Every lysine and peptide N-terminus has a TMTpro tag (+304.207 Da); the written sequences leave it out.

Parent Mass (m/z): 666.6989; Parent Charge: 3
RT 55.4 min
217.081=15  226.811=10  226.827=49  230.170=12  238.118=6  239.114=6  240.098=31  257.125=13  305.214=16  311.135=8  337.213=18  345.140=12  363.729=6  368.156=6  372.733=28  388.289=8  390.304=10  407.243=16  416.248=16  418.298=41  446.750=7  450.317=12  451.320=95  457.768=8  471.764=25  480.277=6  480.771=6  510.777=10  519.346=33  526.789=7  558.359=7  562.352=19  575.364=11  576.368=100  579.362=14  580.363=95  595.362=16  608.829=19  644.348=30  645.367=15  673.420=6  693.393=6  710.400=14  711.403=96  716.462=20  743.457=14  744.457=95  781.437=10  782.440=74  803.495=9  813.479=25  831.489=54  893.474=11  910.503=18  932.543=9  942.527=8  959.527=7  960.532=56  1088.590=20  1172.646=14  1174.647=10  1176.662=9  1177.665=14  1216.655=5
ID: LTGPASEQQAMEK (0.99)
Intensity explained: 67% | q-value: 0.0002 | Measured neutral mass: 1997.075 Da | Order taken from the database: none
Fragment assignments:
217.081=15(internal-SE)  226.811=10(?)  226.827=49(?)  230.170=12(?)  238.118=6(?)  239.114=6(?)  240.098=31(?)  257.125=13(internal-QQ)  305.214=16(cleaved tag)  311.135=8(?)  337.213=18(?)  345.140=12(internal-SEQ)  363.729=6(?)  368.156=6(?)  372.733=28(?)  388.289=8(?)  390.304=10(a1)  407.243=16(?)  416.248=16(?)  418.298=41(b1)  446.750=7(y5-18^2)  450.317=12(?)  451.320=95(y1)  457.768=8(?)  471.764=25(?)  480.277=6(?)  480.771=6(?)  510.777=10(y6-18^2)  519.346=33(b2)  526.789=7(?)  558.359=7(b3-18)  562.352=19(y2-18)  575.364=11(?)  576.368=100(b3)  579.362=14(?)  580.363=95(y2)  595.362=16(?)  608.829=19(?)  644.348=30(?)  645.367=15(?)  673.420=6(b4)  693.393=6(y3-18)  710.400=14(?)  711.403=96(y3)  716.462=20(a5)  743.457=14(?)  744.457=95(b5)  781.437=10(?)  782.440=74(y4)  803.495=9(a6)  813.479=25(b6-18)  831.489=54(b6)  893.474=11(y5-17)  910.503=18(y5)  932.543=9(a7)  942.527=8(b7-18)  959.527=7(?)  960.532=56(b7)  1088.590=20(b8)  1172.646=14(?)  1174.647=10(?)  1176.662=9(?)  1177.665=14(?)  1216.655=5(b9)

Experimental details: The protease here was trypsin. Tandem mass spectra were obtained on Orbitrap Fusion Lumos.